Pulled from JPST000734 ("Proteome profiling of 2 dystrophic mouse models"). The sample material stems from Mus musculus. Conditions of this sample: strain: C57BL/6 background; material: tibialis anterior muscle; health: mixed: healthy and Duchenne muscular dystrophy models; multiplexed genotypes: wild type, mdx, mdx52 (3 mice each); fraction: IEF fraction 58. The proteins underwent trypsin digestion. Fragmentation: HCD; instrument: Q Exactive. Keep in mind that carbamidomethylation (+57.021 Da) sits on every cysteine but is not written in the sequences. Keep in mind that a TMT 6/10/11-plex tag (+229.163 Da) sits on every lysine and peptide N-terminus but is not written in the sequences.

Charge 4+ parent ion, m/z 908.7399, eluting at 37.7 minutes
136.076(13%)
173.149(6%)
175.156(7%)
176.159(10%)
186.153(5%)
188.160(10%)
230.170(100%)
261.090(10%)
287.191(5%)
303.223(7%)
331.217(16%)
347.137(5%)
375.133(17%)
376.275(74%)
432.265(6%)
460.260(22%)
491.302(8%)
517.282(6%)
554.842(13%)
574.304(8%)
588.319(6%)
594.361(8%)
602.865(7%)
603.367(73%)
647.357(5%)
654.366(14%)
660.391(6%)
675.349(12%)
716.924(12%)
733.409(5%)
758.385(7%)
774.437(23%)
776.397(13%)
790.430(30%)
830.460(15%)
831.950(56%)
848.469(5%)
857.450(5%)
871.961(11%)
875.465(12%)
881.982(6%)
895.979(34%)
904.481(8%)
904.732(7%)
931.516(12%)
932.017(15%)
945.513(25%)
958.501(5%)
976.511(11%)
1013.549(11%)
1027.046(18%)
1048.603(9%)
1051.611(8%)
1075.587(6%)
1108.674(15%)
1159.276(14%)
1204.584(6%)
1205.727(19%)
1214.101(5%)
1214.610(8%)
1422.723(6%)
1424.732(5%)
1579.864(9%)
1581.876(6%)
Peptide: TEGGTTVTVKDDQVYPM(+31.99)NPPKYDK [85%]
Chemical formula: C149[13C]16H263N33[15N]4O51S
Calculated mass: 3630.9263 Da
Mass error: +1.2 ppm
Share of listed intensity explained: 83%
Bond coverage: 21 of 23
Source protein: Myosin-1 (Myh1, Q5SX40)
Organism: Mus musculus
Measured neutral mass: 3630.930 Da
Stretches of unproven order: P16-M17, P20-K21
Annotation: Y immonium = 136.076, cleaved tag = 230.170, internal-PM(+31.99) = 261.090, a1 = 303.223, b1 = 331.217, internal-PM(+31.99)N = 375.133, y1 = 376.275, a2 = 432.265, b2 = 460.260, y2 = 491.302, b3 = 517.282, y5^2+ = 554.842, b4 = 574.304, internal-KDD = 588.319, y6-H2O^2+ = 594.361, y6^2+ = 603.367, a5 = 647.357, y3 = 654.366, y7^2+ = 660.391, b5 = 675.349, b10^2+ = 716.924, internal-PKYD = 733.409, b6-H2O = 758.385, b11^2+ = 774.437, b6 = 776.397, y9^2+ = 790.430, internal-PPKYD = 830.460, b12^2+ = 831.950, b7-H2O = 857.450, y10^2+ = 871.961, b7 = 875.465, b13^2+ = 895.979, prec-NH3^4+ = 904.481, prec-NH3^4+ 13C = 904.732, b14^2+ = 945.513, b8-H2O = 958.501, b8 = 976.511, b15^2+ = 1027.046, b9 = 1075.587, y5 = 1108.674, y6 = 1205.727, b18^2+ = 1214.101, b18^2+ 13C = 1214.610, y9 = 1579.864